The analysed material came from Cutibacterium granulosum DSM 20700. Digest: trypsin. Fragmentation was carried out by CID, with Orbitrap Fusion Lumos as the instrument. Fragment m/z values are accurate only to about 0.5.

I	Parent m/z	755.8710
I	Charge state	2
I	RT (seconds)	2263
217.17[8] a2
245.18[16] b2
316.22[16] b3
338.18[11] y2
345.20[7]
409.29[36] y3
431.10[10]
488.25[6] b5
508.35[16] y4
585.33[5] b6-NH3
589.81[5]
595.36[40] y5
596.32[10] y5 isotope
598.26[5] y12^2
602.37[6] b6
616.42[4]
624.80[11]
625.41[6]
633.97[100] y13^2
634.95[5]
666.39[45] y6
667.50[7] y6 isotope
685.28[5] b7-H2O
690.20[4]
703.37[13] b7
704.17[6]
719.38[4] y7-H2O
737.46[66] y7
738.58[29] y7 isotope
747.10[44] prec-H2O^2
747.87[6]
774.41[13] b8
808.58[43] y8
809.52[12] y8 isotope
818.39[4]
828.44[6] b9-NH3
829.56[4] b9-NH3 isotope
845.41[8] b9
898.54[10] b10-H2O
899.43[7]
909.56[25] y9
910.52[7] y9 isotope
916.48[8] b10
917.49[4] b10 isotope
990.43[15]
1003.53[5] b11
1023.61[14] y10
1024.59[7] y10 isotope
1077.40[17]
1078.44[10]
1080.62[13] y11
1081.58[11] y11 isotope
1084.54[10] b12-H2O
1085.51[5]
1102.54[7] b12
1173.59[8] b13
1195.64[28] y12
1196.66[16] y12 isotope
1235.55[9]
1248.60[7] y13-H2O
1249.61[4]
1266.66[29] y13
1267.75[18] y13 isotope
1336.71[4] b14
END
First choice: MIADGNTAAASVAYR
Assignment confidence: 0.99
Theoretical neutral mass: 1509.7246 Da; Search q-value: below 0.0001